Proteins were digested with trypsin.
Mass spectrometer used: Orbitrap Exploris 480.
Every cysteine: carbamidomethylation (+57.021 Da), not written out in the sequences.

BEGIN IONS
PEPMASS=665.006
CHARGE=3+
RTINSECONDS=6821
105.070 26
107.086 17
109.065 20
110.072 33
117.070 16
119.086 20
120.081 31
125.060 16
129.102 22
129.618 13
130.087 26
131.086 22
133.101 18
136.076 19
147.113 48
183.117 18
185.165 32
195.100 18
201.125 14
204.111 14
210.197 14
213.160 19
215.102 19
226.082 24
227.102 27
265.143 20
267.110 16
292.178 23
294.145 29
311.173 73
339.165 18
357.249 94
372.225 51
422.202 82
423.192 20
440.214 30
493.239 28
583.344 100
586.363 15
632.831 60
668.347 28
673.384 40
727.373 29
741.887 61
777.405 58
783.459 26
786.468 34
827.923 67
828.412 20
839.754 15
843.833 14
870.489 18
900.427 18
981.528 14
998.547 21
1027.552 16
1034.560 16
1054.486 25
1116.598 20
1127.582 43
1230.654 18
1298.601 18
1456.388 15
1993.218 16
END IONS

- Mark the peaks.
  immonium H (110.072), immonium F (120.081), y1-H2O (129.102), y1-NH3 (130.087), y1 (147.113), internal SI (201.125), b2 (226.082), internal PE (227.102), internal HE (267.110), y5(2+) (292.178), a3 (311.173), b3 (339.165), y3 (357.249), b4-H2O (422.202), b4-NH3 (423.192), b4 (440.214), b5-H2O (493.239), y5 (583.344), y11(2+) (632.831), y12(2+) (668.347), y13(2+) (741.887), y14(2+) (777.405), y7 (783.459), y15(2+) (827.923), y8 (870.489), y9-NH3 (981.528), y9 (998.547), y10 (1127.582)

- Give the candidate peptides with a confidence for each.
  (pyro)-QNITAFAHEQSSIPEPLK, 99%

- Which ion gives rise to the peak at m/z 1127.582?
  The ion y10 gives the peak at m/z 1127.582; it corresponds to the last 10 residues (EQSSIPEPLK), charge 1+.

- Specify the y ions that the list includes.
  y1, y3, y5, y7, y8, y9, y10, y11, y12, y13, y14 and y15.

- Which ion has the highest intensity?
  For m/z 583.344, the assignment is y5: the last 5 residues (PEPLK), charge 1+.

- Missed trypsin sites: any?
  No site was missed.